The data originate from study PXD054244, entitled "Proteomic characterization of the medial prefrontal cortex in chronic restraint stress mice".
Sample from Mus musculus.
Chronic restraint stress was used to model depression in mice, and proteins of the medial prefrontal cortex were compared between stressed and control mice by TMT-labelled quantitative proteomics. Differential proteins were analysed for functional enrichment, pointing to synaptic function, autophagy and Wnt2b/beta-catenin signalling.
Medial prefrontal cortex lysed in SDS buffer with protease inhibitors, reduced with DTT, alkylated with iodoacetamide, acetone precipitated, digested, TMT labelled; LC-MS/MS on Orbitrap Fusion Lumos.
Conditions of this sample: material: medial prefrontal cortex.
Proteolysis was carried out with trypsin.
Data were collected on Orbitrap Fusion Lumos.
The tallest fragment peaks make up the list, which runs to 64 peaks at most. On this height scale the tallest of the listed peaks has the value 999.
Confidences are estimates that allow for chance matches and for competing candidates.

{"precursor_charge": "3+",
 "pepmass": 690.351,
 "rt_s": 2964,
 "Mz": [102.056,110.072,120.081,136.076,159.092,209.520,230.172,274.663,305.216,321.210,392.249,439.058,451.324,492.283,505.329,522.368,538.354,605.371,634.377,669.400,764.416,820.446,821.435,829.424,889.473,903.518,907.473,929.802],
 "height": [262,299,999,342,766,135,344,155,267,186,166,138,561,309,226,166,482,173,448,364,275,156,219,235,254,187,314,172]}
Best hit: (tmtpro)-SIEADSFWC(cam)MSK(tmtpro), probability 0.99
Mods: a TMTpro tag on the N-terminus, carbamidomethylation on C9 and a TMTpro tag on K12
Calculated monoisotopic mass: 2068.0255 Da
Cleavages seen: 9 of 11
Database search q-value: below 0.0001
Source protein: TBC1 domain family, member 22B (Tbc1d22b, Q80VE5)
Residues: 346-357
Taxon: Mus musculus
Residues the ladder does not order: A4-D5, F7-W8
Identified fragments:
y1: 451.324
y2: 538.354
y3: 669.400
y4: 829.424
b1: 392.249
b2: 505.329
b3: 634.377
b5: 820.446
b6: 907.473
b6-H2O: 889.473
E immonium: 102.056
F immonium: 120.081
W immonium: 159.092
cleaved tag: 305.216